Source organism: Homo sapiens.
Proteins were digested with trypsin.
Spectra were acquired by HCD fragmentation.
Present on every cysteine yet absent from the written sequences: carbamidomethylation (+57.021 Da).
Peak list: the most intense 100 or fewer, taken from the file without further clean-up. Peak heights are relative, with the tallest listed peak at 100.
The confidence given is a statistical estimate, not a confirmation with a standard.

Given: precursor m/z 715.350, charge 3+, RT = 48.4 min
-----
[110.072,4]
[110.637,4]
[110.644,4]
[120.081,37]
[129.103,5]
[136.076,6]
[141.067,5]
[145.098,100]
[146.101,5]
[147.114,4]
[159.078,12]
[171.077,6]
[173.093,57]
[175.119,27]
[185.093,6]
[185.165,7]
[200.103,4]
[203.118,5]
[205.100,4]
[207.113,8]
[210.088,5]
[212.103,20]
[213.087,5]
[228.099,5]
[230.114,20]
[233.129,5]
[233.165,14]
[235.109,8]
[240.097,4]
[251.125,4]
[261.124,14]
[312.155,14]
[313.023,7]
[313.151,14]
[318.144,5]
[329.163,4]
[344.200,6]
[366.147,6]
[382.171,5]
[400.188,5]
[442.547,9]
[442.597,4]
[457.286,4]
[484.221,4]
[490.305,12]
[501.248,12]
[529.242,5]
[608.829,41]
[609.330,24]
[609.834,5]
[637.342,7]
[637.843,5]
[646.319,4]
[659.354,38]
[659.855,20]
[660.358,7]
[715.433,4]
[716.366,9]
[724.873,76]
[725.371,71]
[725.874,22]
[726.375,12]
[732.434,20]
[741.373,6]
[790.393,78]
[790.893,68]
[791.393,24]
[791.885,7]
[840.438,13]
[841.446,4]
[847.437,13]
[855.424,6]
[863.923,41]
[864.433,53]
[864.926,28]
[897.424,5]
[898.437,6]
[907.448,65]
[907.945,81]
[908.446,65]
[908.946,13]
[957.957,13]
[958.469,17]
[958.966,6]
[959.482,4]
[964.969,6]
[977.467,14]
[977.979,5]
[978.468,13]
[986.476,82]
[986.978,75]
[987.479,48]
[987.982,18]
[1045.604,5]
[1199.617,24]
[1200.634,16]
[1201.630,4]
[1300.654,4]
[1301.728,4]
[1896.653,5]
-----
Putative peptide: TAGTSFMMTPYVVTRYYR
Assignment confidence: 0.99
Mods: none; Chemical formula: C97H146N24O27S2; Bonds covered: 10 of 17; Residues the ladder does not order: T1-A2, P10-R15
Peak annotations: 145.098 a2 | 986.476 y16^2+ | 907.945 y14^2+ 13C | 790.393 y12^2+ | 724.873 y11^2+ | 986.978 y16^2+ 13C | 725.371 y11^2+ 13C | 790.893 y12^2+ 13C | 908.446 y14^2+ 13C2 | 907.448 y14^2+ | 173.093 b2 | 987.479 y16^2+ 13C2 | 863.923 y13^2+ | 608.829 y9^2+ | 659.354 y10^2+ | 120.081 F immonium | 175.119 y1 | 1199.617 y9-NH3 | 791.393 y12^2+ 13C2 | 609.330 y9^2+ 13C | 725.874 y11^2+ 13C2 | 659.855 y10^2+ 13C | 212.103 b3-H2O | 230.114 b3 | 987.982 y16^2+ 13C3 | 313.151 b4-H2O | 977.467 y16-H2O^2+ | 261.124 internal PY | 908.946 y14^2+ 13C3 | 840.438 y6-NH3 | 501.248 y3 | 159.078 internal GT | 726.375 y11^2+ 13C3 | 207.113 internal SF-CO | 235.109 internal SF | 660.358 y10^2+ 13C2 | 898.437 y14-H2O^2+ | 366.147 internal SFM | 136.076 Y immonium | 741.373 y5-NH3 | 233.129 internal PY-CO | 609.834 y9^2+ 13C2 | 400.188 b5-H2O | 141.067 internal GT-H2O | 146.101 a2 13C | 841.446 y6-NH3 13C | 251.125 y3^2+ | 484.221 y3-NH3